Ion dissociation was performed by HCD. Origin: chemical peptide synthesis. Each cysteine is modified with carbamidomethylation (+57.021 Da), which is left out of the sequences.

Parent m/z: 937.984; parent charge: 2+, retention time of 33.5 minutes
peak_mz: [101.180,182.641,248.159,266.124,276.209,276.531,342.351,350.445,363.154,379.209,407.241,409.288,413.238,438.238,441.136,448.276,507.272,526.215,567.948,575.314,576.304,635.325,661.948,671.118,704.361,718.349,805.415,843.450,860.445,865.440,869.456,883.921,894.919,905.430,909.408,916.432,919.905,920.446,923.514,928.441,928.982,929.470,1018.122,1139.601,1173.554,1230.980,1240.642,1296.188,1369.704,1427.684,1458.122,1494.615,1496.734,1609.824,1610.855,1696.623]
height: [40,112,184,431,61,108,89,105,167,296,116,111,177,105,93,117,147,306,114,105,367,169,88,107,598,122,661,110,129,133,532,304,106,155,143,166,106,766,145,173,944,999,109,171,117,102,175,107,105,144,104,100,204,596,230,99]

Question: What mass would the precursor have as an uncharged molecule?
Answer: 1873.953 Da = 2 × (m/z − 1.00728).

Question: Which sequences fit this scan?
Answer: HQIQQTSESFQLSITK
Chance of being right: 99%
Lower-ranked matches: -

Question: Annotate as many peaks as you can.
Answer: 248.159 (y2+); 266.124 (b2+); 379.209 (b3+); 448.276 (y4+); 507.272 (b4+); 635.325 (b5+); 718.349 (b6-H2O+); 805.415 (y14++); 860.445 (y15-H2O++); 869.456 (y15++); 923.514 (y8+); 928.982 (prec-H2O++); 929.470 (prec-NH3++); 1139.601 (y10+); 1240.642 (y11+); 1427.684 (b12+); 1496.734 (y13+); 1609.824 (y14+)